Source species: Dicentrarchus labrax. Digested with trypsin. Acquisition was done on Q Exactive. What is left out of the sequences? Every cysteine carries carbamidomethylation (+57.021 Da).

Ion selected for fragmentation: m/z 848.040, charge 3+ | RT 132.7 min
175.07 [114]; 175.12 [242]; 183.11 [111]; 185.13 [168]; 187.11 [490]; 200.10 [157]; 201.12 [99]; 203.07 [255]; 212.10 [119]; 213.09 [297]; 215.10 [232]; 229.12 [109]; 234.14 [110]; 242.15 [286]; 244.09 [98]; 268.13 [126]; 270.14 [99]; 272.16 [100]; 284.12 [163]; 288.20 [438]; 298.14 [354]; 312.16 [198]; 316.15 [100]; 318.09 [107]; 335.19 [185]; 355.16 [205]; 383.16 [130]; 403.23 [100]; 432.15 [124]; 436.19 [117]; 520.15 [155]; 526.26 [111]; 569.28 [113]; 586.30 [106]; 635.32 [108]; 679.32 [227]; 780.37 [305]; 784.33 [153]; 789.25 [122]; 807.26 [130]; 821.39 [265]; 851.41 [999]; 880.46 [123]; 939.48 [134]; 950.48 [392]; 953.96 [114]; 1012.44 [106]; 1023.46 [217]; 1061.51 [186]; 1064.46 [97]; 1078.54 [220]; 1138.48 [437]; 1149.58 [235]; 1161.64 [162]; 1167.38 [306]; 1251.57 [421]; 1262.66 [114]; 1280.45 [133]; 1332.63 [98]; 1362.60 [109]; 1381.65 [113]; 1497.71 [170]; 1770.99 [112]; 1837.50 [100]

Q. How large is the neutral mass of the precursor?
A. Take the m/z, subtract 1.00728, multiply what remains by 3, and you get 2541.098 Da.

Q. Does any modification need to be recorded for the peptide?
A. No, none.

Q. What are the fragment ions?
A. [(234.14, "y2"), (335.19, "y3"), (679.32, "y6"), (780.37, "y7"), (851.41, "y8"), (950.48, "y9"), (1078.54, "y10"), (1149.58, "y11"), (1262.66, "y12"), (203.07, "b2"), (318.09, "b3"), (520.15, "b5"), (807.26, "b8"), (1167.38, "b11"), (1280.45, "b12"), (1061.51, "y10-17"), (789.25, "b8-18"), (175.07, "a2"), (272.16, "internal VAT"), (432.15, "internal AMND")]

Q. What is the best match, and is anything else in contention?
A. SDDDSSEAMNDILAQVATNTETSK
Posterior probability: 99%
Alternatives: n/a